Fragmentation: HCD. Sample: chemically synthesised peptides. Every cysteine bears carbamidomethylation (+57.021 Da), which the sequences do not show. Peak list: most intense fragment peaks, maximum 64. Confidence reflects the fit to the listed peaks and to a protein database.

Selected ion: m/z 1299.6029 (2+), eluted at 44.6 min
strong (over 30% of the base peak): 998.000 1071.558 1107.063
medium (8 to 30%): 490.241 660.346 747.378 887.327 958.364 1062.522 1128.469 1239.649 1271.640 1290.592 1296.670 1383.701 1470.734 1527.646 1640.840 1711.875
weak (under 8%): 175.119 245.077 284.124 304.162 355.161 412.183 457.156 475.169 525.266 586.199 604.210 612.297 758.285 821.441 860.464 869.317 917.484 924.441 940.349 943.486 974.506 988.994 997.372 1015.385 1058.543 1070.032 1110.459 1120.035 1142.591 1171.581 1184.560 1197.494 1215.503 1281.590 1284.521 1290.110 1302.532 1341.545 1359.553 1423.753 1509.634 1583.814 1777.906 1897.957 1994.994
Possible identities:
1. ETEDEPGEAGLSSGPAPGGLSGLWER: 0.99
Modifications: none
Chemical formula: C110H168N30O43
Calculated monoisotopic mass: 2597.1882 Da
Error: +1.2 ppm
Share of listed intensity explained: 83%
Cleavages seen: 23 of 25
Order taken from the database: E1-T2, G22-L23
Assignments:
- 175.119: y1+
- 304.162: y2+
- 490.241: y3+
- 660.346: y5+
- 747.378: y6+
- 860.464: y7+
- 917.484: y8+
- 974.506: y9+
- 1071.558: y10+
- 1142.591: y11+
- 1239.649: y12+
- 1296.670: y13+
- 1383.701: y14+
- 1470.734: y15+
- 1583.814: y16+
- 1640.840: y17+
- 1711.875: y18+
- 1897.957: y20+
- 1994.994: y21+
- 998.000: y21++
- 1062.522: y22++
- 1120.035: y23++
- 1184.560: y24++
- 475.169: b4+
- 604.210: b5+
- 758.285: b7+
- 887.327: b8+
- 958.364: b9+
- 1015.385: b10+
- 1128.469: b11+
- 1215.503: b12+
- 1302.532: b13+
- 1359.553: b14+
- 1527.646: b16+
- 988.994: y21-H2O++
- 457.156: b4-H2O+
- 586.199: b5-H2O+
- 869.317: b8-H2O+
- 940.349: b9-H2O+
- 997.372: b10-H2O+
- 1110.459: b11-H2O+
- 1197.494: b12-H2O+
- 1284.521: b13-H2O+
- 1341.545: b14-H2O+
- 1509.634: b16-H2O+
- 1290.592: prec-H2O++
- 245.077: internal-ED
- 284.124: internal-EPG
- 355.161: internal-PGEA
- 412.183: internal-PGEAG
- 525.266: internal-PGEAGL